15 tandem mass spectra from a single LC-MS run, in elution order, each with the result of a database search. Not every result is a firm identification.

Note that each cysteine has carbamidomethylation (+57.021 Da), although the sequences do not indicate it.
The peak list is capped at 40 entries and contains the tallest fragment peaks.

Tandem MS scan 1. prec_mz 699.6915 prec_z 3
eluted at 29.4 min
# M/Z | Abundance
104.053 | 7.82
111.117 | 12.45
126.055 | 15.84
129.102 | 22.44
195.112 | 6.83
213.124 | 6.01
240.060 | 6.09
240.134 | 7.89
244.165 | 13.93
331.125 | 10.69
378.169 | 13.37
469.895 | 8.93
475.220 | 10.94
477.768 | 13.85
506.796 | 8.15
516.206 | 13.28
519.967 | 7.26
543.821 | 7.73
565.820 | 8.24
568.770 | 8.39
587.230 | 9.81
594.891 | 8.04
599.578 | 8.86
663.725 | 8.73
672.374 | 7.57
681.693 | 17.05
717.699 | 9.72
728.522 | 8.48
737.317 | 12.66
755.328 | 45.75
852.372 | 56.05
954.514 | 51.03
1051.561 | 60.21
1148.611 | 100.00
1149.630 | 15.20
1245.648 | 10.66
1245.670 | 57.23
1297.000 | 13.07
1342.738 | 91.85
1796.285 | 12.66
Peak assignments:
244.17  y2
954.51  y9
477.77  y9²⁺
1051.56  y10
1148.61  y11
1245.67  y12
1342.74  y13
331.13  b4
516.21  b6
755.33  b9
852.37  b10
129.10  y1-H2O
565.82  y11-H2O²⁺
737.32  b9-H2O
195.11  internal PP
240.13  internal PAA
ID: SGADGQPAAPPPPPPSEATKPK, 90%
Elemental formula: C92H145N25O31; Calculated mass: 2096.0538 Da; Taxon: Mus musculus

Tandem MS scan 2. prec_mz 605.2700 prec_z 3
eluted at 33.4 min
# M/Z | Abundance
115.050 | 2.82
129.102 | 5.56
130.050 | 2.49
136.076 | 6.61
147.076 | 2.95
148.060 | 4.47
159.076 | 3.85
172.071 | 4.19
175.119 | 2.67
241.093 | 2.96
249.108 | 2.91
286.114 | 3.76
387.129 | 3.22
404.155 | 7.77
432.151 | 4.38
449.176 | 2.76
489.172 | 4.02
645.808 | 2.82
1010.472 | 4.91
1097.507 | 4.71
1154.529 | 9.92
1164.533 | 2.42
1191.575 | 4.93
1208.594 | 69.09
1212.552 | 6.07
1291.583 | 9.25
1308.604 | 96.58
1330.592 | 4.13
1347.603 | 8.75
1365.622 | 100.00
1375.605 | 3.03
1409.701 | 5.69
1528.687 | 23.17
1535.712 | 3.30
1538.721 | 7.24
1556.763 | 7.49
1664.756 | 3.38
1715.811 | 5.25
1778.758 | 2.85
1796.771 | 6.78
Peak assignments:
175.12  y1
1010.47  y11
1097.51  y12
1154.53  y13
1308.60  y15
1365.62  y16
1528.69  y17
115.05  b2
172.07  b3
286.11  b4
449.18  b5
1291.58  y15-NH3
1347.60  y16-H2O
432.15  b5-NH3
489.17  b6-NH3
136.08  immonium Y
ID: GGGNYGPGGSGGSGGYGGRSR, 90%
Elemental formula: C72H108N28O28; Calculated mass: 1812.7888 Da; Taxon: Mus musculus

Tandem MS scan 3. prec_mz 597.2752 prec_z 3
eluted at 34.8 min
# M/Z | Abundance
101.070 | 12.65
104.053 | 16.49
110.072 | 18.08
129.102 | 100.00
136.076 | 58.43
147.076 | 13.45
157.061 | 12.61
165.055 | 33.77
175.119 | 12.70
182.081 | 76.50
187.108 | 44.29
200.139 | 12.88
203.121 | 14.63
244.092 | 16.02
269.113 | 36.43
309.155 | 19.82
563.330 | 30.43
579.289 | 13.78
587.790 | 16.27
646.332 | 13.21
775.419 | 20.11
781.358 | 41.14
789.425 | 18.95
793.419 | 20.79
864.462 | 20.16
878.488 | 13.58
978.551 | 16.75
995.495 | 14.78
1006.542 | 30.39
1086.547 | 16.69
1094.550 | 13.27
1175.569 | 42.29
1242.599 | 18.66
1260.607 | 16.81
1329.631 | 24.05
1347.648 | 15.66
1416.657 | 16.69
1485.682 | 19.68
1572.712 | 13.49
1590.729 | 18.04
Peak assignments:
182.08  y1
269.11  y2
200.14  b2
1086.55  b11
1260.61  b13
1347.65  b14
1242.60  b13-H2O
1329.63  b14-H2O
1416.66  b15-H2O
1590.73  b17-H2O
101.07  immonium Q
136.08  immonium Y
ID: AKPRNQGGYGGSSSSSSY, 90%
Elemental formula: C73H112N24O29; Calculated mass: 1788.8027 Da; Taxon: Mus musculus

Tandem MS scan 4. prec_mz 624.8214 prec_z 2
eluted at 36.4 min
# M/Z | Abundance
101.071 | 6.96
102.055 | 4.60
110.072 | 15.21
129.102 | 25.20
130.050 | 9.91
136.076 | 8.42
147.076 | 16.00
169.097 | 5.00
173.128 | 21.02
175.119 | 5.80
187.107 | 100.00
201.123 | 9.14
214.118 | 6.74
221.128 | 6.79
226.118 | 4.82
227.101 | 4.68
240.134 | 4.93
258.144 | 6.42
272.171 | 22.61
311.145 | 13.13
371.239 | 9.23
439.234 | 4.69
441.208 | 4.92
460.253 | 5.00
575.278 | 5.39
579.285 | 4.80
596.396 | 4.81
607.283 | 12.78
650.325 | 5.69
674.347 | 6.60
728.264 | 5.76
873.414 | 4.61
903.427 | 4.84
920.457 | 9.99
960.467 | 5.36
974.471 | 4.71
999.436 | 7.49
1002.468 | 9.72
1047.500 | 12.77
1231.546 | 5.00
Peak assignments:
187.11  y2
258.14  y3
214.12  b2
920.46  b12
169.10  y2-H2O
240.13  y3-H2O
607.28  b8-NH3
903.43  b12-NH3
974.47  b13-NH3
226.12  internal GPA
ID: NVGAGGPAPAAGAAPA, 90%
Elemental formula: C53H85N17O18; Calculated mass: 1247.6258 Da; Taxon: Mus musculus

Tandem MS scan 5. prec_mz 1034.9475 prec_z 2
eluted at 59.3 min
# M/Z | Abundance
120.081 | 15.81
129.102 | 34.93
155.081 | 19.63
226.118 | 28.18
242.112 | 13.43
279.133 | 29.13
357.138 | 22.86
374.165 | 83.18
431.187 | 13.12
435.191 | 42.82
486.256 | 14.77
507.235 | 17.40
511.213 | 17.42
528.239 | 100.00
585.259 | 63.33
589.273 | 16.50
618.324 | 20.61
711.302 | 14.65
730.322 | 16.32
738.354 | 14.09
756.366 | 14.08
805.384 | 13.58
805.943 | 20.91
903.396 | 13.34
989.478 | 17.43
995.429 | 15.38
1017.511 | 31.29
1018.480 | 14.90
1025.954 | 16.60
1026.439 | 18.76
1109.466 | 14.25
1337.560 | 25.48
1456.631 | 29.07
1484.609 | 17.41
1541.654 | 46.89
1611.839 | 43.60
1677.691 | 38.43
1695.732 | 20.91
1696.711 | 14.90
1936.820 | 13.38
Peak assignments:
374.17  y4
431.19  y5
528.24  y6
585.26  y7
903.40  y10
995.43  b10
1109.47  b12
1337.56  b15
1484.61  b16
1541.65  b17
1695.73  b19
1936.82  b22
357.14  y4-NH3
511.21  y6-NH3
1677.69  b19-H2O
1456.63  a16
1025.95  p-H2O²⁺
1026.44  p-NH3²⁺
155.08  internal GP
242.11  internal PGS
120.08  immonium F
ID: GGNFGFGDSRGGGGNFGPGPGSN, 90%
Elemental formula: C87H121N29O31; Calculated mass: 2067.8783 Da; Taxon: Mus musculus

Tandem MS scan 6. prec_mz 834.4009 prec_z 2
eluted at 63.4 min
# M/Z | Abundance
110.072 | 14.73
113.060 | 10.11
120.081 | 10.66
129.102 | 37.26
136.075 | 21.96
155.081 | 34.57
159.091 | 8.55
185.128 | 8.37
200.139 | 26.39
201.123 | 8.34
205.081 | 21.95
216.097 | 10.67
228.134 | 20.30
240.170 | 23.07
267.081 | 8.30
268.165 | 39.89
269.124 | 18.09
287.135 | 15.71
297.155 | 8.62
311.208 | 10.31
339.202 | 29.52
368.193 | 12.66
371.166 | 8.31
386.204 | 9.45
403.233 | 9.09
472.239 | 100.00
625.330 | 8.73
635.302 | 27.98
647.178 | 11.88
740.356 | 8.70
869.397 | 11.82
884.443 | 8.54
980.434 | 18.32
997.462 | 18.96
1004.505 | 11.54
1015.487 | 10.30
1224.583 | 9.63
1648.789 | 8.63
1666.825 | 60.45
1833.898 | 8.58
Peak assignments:
205.08  y2
472.24  y5
635.30  y6
287.14  b3
386.20  b4
269.12  b3-H2O
368.19  b4-H2O
625.33  b7-H2O
884.44  b10-H2O
1015.49  b11-H2O
216.10  internal GGT
268.17  internal PGI
339.20  internal PGIA
136.08  immonium Y
ID: ANTVLSGGTTMYPGIAD, 90%
Elemental formula: C71H114N18O26S; Calculated mass: 1666.7872 Da

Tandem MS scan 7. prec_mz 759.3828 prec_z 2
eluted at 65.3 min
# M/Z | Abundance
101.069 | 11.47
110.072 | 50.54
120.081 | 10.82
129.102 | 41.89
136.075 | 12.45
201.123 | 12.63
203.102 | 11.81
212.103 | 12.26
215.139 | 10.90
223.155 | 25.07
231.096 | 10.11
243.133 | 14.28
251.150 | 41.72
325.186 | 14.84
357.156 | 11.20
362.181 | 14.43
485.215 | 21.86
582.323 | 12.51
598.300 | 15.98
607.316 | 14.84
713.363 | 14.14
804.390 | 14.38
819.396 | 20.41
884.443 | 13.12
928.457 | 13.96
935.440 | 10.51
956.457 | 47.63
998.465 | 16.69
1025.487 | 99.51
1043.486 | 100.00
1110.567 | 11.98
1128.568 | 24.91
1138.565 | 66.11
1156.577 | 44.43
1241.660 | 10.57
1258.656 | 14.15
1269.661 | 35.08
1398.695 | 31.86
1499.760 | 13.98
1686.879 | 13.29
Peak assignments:
1025.49  y9
1138.57  y10
251.15  b2
607.32  b5
819.40  b7
956.46  b8
1043.49  b9
1156.58  b10
1269.66  b11
1398.70  b12
231.10  y2-H2O
362.18  b3-H2O
223.16  a2
928.46  a8
1128.57  a10
1241.66  a11
201.12  internal SI
212.10  internal NP
215.14  internal LE-CO
243.13  internal LE
325.19  internal INP
110.07  immonium H
ID: HLEINPDHSIIET, 99%
Elemental formula: C66H104N18O23; Calculated mass: 1516.7522 Da; Taxon: Mus musculus

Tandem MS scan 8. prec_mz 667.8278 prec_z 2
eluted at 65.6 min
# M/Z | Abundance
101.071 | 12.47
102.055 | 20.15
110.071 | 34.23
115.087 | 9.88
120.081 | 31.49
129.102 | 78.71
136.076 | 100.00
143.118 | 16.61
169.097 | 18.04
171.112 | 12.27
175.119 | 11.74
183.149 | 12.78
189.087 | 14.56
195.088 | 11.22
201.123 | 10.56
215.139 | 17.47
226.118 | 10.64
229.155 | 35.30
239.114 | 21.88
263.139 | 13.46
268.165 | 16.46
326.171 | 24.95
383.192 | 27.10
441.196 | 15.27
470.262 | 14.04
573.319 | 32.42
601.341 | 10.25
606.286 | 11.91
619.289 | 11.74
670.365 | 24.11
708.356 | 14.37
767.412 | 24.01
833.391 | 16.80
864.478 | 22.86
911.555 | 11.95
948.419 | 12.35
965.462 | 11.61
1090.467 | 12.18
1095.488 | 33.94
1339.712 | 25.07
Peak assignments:
619.29  y6
833.39  y8
171.11  b2
601.34  b6
189.09  y2-H2O
143.12  a2
268.17  internal PAV
326.17  internal DPL
383.19  internal PAVD
441.20  internal DPLD
136.08  immonium Y
ID: GIYPAVDPLDSTS, 90%
Elemental formula: C59H91N13O22; Calculated mass: 1333.6402 Da; Taxon: Mus musculus

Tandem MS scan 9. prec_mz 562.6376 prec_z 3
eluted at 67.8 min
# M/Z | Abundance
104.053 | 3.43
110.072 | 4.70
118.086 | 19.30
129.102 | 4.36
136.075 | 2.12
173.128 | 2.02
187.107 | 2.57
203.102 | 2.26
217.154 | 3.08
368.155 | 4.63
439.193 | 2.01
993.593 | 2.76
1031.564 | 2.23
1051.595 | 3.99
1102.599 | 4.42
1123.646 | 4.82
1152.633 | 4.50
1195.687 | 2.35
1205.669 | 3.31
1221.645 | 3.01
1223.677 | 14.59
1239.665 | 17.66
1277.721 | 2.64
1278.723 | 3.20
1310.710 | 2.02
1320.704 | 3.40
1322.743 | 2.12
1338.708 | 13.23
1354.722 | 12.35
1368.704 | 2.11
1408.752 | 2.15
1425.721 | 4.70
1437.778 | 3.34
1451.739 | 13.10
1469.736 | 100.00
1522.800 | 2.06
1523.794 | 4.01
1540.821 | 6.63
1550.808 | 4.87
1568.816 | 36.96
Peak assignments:
118.09  y1
217.15  y2
368.16  b3
439.19  b4
1051.60  b9
1152.63  b10
1223.68  b11
1354.72  b12
1469.74  b13
1568.82  b14
1102.60  y10-NH3
1205.67  b11-H2O
1451.74  b13-H2O
1550.81  b14-H2O
203.10  a2
1195.69  a11
1540.82  a14
104.05  immonium M
110.07  immonium H
ID: TEHAKRKTVTAMDVV, 99%
Elemental formula: C71H124N22O23S; Calculated mass: 1684.8930 Da

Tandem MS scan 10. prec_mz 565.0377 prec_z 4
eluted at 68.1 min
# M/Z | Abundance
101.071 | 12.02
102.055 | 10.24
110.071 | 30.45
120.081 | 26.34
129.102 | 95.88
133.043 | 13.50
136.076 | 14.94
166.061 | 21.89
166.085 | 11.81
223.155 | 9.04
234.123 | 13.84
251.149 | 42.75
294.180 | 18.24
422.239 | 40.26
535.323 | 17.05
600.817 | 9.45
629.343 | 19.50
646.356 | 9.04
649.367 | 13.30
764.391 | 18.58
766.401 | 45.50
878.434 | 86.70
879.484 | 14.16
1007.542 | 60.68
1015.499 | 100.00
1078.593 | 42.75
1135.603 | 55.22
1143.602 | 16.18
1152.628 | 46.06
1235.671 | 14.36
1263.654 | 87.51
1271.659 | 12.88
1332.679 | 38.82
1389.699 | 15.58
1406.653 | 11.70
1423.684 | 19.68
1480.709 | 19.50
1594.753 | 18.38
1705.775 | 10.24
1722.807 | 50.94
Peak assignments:
166.09  y1
294.18  y2
422.24  y4
535.32  y5
629.34  b5
766.40  b6
879.48  b7
1007.54  b8
1135.60  b10
1263.65  b11
1423.68  b12
1480.71  b13
1594.75  b14
1722.81  b15
646.36  y6-NH3
1406.65  b12-NH3
1705.78  b15-NH3
1235.67  a11
223.16  internal HI-CO
251.15  internal HI
101.07  immonium Q
102.06  immonium E
110.07  immonium H
120.08  immonium F
133.04  immonium C(cam)
ID: MREIVHIQAGQCGNQIGAKF, 50% / MREIVHLQAGQCGNQIGAKF, 50%

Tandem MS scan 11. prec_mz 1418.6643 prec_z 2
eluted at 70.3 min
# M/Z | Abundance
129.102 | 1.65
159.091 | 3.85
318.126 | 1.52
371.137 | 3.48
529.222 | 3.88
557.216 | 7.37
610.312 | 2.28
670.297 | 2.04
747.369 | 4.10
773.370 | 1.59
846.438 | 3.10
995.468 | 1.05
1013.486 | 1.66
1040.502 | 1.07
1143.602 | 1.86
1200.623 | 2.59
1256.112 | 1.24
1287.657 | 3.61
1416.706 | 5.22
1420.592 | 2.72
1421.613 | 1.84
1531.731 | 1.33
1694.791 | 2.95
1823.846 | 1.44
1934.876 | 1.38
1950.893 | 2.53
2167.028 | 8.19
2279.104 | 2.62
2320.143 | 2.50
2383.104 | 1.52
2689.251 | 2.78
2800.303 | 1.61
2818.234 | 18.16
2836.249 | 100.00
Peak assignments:
610.31  y4
747.37  y5
846.44  y6
1143.60  y9
1200.62  y10
1287.66  y11
1416.71  y12
1531.73  y13
1694.79  y14
1823.85  y15
1040.50  y17²⁺
2167.03  y18
371.14  b3
557.22  b4
670.30  b5
1013.49  b8
2383.10  b20
1256.11  b21²⁺
1934.88  y16-NH3
995.47  b8-H2O
529.22  a4
159.09  immonium W
ID: [-17.0265]-QQMWISKQEYDESGPSIVHRKCF, 99%
Elemental formula: C125H186N34O38S2; Calculated mass: 2835.3109 Da

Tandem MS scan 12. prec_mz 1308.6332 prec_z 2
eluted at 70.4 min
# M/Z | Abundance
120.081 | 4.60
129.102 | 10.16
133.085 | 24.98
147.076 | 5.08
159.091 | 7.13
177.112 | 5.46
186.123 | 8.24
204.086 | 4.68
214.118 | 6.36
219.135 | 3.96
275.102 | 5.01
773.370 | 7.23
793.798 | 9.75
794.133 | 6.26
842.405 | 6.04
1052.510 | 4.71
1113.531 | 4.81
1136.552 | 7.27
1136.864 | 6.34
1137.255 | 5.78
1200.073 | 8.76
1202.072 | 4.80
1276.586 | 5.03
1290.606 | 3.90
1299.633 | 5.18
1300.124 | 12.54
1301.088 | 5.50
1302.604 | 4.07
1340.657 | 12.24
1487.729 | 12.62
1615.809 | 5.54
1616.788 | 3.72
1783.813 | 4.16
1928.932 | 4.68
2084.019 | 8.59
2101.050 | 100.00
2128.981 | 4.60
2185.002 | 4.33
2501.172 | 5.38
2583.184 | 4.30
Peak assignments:
147.08  y1
842.41  y7
1113.53  y9
1340.66  y12
1487.73  y13
1615.81  y14
1202.07  y21²⁺
214.12  b2
1276.59  b11
1200.07  b21²⁺
2084.02  y19-H2O
186.12  a2
1299.63  p-H2O²⁺
1300.12  p-NH3²⁺
120.08  immonium F
159.09  immonium W
ID: NVWDTAGQEKFGGLRDGYYIQAQ, 90%
Elemental formula: C117H170N32O37; Calculated mass: 2615.2405 Da

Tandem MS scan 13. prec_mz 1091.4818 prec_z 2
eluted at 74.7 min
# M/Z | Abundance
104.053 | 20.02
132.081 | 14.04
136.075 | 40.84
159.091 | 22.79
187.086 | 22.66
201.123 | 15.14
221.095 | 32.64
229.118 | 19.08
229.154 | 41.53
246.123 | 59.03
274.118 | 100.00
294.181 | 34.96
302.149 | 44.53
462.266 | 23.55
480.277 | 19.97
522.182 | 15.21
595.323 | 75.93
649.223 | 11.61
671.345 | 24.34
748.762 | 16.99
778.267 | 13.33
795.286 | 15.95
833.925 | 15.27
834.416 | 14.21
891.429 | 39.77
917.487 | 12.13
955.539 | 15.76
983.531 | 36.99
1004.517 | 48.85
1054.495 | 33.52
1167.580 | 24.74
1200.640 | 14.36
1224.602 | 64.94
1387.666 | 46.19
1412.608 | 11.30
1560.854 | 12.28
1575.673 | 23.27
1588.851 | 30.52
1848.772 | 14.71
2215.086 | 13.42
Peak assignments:
221.10  y2
917.49  y8
1004.52  y9
1167.58  y10
1224.60  y11
1387.67  y12
274.12  b2
795.29  b6
1848.77  b15
649.22  b5-NH3
778.27  b6-NH3
246.12  a2
201.12  internal DL-CO
229.12  internal DL
522.18  internal YDNE
104.05  immonium M
136.08  immonium Y
159.09  immonium W
ID: SWYDNEYGYSNRVVDLMA, 90%
Elemental formula: C97H136N24O32S; Calculated mass: 2180.9473 Da

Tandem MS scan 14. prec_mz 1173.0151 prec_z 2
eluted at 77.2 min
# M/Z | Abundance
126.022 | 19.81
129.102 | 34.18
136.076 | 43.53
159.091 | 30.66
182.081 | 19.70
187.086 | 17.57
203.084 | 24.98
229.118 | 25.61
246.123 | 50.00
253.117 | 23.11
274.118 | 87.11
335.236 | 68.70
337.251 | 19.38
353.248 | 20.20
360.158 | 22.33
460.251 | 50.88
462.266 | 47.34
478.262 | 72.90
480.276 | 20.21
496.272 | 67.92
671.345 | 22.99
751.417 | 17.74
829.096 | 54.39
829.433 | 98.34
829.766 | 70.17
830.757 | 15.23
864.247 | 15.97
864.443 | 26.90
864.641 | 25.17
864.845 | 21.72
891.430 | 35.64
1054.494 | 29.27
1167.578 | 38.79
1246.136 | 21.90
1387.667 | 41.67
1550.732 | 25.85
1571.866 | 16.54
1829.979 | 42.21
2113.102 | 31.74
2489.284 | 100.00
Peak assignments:
182.08  y1
253.12  y2
1167.58  y10
1387.67  y12
1550.73  y13
274.12  b2
246.12  a2
360.16  internal DLM
136.08  immonium Y
159.09  immonium W
ID: SWYDNEYGYSNRVVDLMAY, 90%
Elemental formula: C106H145N25O34S; Calculated mass: 2344.0106 Da

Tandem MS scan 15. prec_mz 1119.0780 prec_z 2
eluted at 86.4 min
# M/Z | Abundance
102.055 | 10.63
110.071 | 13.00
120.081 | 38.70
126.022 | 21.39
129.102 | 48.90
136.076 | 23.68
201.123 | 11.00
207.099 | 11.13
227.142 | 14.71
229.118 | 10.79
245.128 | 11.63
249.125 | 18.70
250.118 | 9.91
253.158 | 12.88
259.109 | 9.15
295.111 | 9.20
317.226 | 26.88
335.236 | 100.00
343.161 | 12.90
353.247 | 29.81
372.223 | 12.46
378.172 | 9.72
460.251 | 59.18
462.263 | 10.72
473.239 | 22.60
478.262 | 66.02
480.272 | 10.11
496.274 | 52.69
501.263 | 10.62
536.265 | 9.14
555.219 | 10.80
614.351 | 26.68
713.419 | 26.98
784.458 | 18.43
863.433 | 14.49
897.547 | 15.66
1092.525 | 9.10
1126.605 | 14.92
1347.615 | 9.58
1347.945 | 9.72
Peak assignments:
249.13  y2
372.22  b4
501.26  b5
614.35  b6
713.42  b7
784.46  b8
897.55  b9
1126.61  b11
343.16  internal IND
473.24  internal DPFI
102.06  immonium E
120.08  immonium F
136.08  immonium Y
ID: SGKVEIVAINDPFIDLNYMV, 90%
Elemental formula: C102H161N23O31S; Calculated mass: 2236.1450 Da

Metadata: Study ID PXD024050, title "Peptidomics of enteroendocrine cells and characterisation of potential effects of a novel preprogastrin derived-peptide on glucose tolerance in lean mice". Organism of origin: Mus musculus. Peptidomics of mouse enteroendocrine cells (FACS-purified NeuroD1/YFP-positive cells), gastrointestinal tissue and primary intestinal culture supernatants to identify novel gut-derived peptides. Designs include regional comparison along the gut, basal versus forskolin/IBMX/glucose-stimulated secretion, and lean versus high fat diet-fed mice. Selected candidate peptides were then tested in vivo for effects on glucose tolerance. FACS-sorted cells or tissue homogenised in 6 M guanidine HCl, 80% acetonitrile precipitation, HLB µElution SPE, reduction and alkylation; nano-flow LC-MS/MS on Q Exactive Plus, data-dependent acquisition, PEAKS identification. No protease was added before measurement.